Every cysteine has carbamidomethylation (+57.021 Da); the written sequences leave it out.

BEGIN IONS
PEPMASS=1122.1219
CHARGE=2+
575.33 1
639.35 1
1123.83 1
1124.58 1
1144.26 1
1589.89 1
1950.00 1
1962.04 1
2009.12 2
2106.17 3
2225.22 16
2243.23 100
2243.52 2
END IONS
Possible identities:
* HPLINPVAFGALLQYLYTGR, 60%
Measured neutral mass: 2242.229 Da
Ions assigned:
575.33	b(5)
2009.12	y(18)
2106.17	y(19)
2243.23	prec

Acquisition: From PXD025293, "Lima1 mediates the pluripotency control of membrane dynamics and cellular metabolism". The sample is from Mus musculus. Protein cleavage by trypsin. Measurements were performed with timsTOF Pro as the instrument. Fragments with a clear isotope pattern were recalculated as singly charged ions.